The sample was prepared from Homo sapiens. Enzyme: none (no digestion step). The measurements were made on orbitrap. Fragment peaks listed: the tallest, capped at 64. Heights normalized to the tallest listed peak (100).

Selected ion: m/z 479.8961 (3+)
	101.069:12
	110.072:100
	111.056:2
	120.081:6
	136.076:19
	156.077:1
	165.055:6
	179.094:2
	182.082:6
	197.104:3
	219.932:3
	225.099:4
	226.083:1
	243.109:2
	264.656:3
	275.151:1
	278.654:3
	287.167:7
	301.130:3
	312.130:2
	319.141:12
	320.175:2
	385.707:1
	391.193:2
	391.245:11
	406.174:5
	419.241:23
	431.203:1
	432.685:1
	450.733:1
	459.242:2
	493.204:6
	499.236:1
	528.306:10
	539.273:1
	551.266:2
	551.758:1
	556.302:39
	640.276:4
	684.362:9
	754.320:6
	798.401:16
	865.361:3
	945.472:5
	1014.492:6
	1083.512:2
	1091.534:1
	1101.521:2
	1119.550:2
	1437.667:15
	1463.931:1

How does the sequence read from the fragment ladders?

Precursor: m/z 479.8961; charge: 3+; neutral mass: 1436.666 Da.

We read the y series from the C-terminus, starting from water plus a proton (19.018):
y1 182.082: +163.064 = Y
y2 319.141: +137.059 = H
y3 406.174: +87.033 = S
y4 493.204: +87.030 = S
y5 640.276: +147.072 = F
y6 754.320: +114.044 = N
Step from the last y ion to MH+: 683.35 = a gap, not read here

Take a proton (1.007) as the start and read the b series from the N-terminus:
b2 320.175: +319.168 = tentatively R + Y, order unknown
b3 419.241: +99.066 = V
b4 556.302: +137.061 = H
b5 684.362: +128.060 = Q
b6 798.401: +114.039 = N
b7 945.472: +147.071 = F
b9 1119.550: +174.078 = perhaps S + S
Mass difference, last b ion to MH+ minus H2O: 300.11 = tentatively H + Y, or N + W, order unknown

That gives {319.168}VHQNFSSHY; these steps do not settle the rest.

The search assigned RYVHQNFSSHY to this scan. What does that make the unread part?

Gap 319.168 -> RY (319.164)
The peptide's calculated mass is 1436.659 Da.

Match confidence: 0.99
Fragment matches: y1 at 182.082; y2 at 319.141; y3 at 406.174; y4 at 493.204; y5 at 640.276; y6 at 754.320; b2 at 320.175; b3 at 419.241; b4 at 556.302; b4^2+ at 278.654; b5 at 684.362; b6 at 798.401; b7 at 945.472; b9 at 1119.550; y2-18 at 301.130; y7-17 at 865.361; y7-18^2+ at 432.685; b4-17 at 539.273; b6-17^2+ at 391.193; b8-18 at 1014.492; b9-18 at 1101.521; b9-18^2+ at 551.266; b9-17^2+ at 551.758; a3 at 391.245; a4 at 528.306; precursor at 1437.667; int SH-28 at 197.104; int SH at 225.099; int QN at 243.109; int SSH at 312.130; imm H at 110.072; imm F at 120.081; imm Y at 136.076